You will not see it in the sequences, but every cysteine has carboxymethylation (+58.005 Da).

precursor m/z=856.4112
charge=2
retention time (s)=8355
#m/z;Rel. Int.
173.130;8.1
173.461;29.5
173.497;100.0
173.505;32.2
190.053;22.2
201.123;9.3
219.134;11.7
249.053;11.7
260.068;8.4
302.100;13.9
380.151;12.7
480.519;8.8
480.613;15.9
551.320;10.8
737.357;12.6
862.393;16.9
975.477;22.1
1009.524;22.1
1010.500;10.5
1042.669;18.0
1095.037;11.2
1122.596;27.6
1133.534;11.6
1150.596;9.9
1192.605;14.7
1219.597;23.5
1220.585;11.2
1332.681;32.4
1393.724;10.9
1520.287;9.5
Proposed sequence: LSSCAWRLPFICSI
Conf.: 99%
PTMs: only the fixed ones | Chemical formula: C77H118N18O22S2 | Precursor error: -1.8 ppm | Intensity explained: 29% | Order not shown by the fragments: L1-S2, S3-A5, W6-R7, P9-F10, S13-I14
Fragment annotation:
173.13  a_2
201.12  b_2
219.13  y_2
380.15  y_3
737.36  y_6
862.39  b_7
975.48  b_8
1192.61  y_9
1219.60  b_10
1332.68  b_11

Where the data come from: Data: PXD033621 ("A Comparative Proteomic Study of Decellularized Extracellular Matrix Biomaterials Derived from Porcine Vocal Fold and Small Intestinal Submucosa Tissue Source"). Taxon: Sus scrofa. Conditions of this sample: material: vocal fold; treatment: decellularized. Proteins were cut into peptides with trypsin. Instrument for these spectra: Orbitrap Fusion.